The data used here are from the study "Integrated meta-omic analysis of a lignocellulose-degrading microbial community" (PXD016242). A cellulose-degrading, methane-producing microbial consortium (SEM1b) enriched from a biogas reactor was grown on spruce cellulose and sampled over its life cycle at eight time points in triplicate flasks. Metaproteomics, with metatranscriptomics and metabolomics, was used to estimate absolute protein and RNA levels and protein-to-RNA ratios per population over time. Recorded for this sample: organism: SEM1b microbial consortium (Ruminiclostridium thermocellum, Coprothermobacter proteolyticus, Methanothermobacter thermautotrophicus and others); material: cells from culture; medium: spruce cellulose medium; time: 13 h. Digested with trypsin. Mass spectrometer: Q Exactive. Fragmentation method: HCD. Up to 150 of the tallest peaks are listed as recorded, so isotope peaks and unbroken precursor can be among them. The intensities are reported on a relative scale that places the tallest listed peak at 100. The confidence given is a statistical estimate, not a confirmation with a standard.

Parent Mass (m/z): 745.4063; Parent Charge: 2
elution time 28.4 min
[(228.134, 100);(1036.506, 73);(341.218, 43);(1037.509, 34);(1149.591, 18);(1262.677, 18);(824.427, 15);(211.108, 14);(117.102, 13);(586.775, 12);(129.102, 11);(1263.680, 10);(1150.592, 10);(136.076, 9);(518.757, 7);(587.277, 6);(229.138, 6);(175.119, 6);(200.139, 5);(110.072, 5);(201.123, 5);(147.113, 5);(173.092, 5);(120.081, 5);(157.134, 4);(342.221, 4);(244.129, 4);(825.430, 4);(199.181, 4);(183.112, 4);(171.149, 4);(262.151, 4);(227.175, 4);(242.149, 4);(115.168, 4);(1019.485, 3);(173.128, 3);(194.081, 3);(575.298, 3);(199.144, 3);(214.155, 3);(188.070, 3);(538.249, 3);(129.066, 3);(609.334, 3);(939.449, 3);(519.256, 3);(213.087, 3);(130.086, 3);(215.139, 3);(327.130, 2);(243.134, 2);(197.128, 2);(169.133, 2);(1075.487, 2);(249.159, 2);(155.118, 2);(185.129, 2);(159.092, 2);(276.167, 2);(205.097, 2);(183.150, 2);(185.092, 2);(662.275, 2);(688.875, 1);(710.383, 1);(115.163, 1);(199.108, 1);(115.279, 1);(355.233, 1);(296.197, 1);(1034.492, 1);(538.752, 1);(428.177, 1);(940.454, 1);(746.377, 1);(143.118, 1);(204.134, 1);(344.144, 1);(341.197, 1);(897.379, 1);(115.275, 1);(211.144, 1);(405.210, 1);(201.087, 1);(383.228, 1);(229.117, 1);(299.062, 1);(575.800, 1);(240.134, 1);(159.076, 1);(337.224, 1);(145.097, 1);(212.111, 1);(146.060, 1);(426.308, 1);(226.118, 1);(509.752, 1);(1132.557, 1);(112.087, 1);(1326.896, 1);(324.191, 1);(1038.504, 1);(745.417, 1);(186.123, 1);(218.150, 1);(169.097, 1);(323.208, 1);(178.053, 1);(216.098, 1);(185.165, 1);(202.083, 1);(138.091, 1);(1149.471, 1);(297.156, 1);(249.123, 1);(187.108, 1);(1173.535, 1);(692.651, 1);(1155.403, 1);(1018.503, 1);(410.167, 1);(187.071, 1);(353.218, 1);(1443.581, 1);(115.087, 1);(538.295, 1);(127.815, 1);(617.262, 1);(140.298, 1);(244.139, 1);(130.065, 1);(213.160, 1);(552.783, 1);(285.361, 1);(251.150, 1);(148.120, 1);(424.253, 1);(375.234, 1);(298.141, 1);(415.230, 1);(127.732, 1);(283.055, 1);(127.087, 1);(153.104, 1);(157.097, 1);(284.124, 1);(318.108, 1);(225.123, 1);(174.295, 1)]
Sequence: VQILPDNTAYISR
ID confidence: almost certain
PTMs: none; Molecular formula: C66H108N18O21; Calculated mass: 1488.7936 Da; Error: +3.0 ppm; Bond coverage: 11 of 12; Protein: GCN5-related N-acetyltransferase (Cthe_1870, A3DGL2); Residues: 73-85; Residues whose order the peaks leave open: V1-Q2
Explained peaks:
* 112.087 = imm(R-NH3)
* 136.076 = imm(Y)
* 145.097 = internal TA-CO
* 173.092 = internal TA
* 173.128 = internal IS-CO
* 175.119 = y1
* 183.112 = internal IS-H2O
* 183.150 = internal LP-CO
* 185.092 = internal PD-CO
* 199.181 = internal IL-CO
* 200.139 = a2
* 201.123 = internal IS
* 211.108 = b2-NH3
* 211.144 = internal LP
* 212.111 = b2-NH3 13C
* 213.087 = internal PD
* 214.155 = internal QI-CO
* 216.098 = internal NT
* 227.175 = internal IL
* 228.134 = b2
* 229.138 = b2 13C
* 242.149 = internal QI
* 244.139 = y2-H2O
* 262.151 = y2
* 323.208 = b3-H2O
* 324.191 = b3-NH3
* 327.130 = internal PDN
* 341.218 = b3
* 342.221 = b3 13C
* 355.233 = internal QIL
* 375.234 = y3
* 428.177 = internal PDNT
* 509.752 = y9-H2O 2+
* 518.757 = y9 2+
* 519.256 = y9 2+ 13C
* 538.295 = y4
* 575.298 = y10 2+
* 575.800 = y10 2+ 13C
* 609.334 = y5
* 662.275 = internal PDNTAY
* 710.383 = y6
* 824.427 = y7
* 825.430 = y7 13C
* 939.449 = y8
* 940.454 = y8 13C
* 1018.503 = y9-H2O
* 1019.485 = y9-NH3
* 1036.506 = y9
* 1037.509 = y9 13C
* 1038.504 = y9 13C2
* 1132.557 = y10-NH3
* 1149.591 = y10
* 1150.592 = y10 13C
* 1262.677 = y11
* 1263.680 = y11 13C